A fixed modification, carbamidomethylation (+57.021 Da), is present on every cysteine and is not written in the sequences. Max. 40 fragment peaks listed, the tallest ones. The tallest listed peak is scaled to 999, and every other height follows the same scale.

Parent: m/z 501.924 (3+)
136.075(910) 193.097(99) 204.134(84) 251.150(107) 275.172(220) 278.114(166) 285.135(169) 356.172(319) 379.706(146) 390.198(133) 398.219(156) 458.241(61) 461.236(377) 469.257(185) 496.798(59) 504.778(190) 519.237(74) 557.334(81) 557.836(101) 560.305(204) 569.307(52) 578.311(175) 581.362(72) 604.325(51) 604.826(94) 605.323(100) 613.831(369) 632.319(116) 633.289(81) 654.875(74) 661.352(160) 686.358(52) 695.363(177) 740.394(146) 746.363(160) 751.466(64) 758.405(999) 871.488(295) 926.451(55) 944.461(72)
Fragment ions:
204.134,y2 +GK
275.172,y3 +A
390.198,y4 +D
461.236,y5 +A
560.305,y6 +V
661.352,y7 +T
758.405,y8 +P
379.706,y8++
871.488,y9 +L
504.778,y10++ +H
578.311,y11++ +F
613.831,y12++ +A
695.363,y13++ +Y
278.114,b3 +GGY
746.363,b7
944.461,b9 +PT
740.394,y8-H2O
569.307,y11-H2O++
604.826,y12-H2O++
605.323,y12-NH3++
686.358,y13-H2O++
926.451,b9-H2O
251.150,HL internal
285.135,FH internal
356.172,AFH internal
398.219,FHL internal
469.257,AFHL internal
519.237,YAFH internal
136.075,Y immonium
Interpretation: GGYAFHLPTVADAGK (0.99)
Theoretical neutral mass: 1502.7518 Da
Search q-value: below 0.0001
From protein: Uncharacterized protein (FEAC_09450, A0A0D8FVC6)
Position in protein: 655-669
Measured neutral mass: 1502.750 Da
Order not shown by the fragments: G14-K15

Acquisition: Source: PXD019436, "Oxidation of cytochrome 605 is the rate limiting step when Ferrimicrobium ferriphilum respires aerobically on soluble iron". Material from Ferrimicrobium acidiphilum DSM 19497 was analysed. Conditions of this sample: strain: DSM 19497; material: cells. The sample was digested using trypsin. The fragmentation method was HCD, and the measurements were made on Orbitrap Fusion.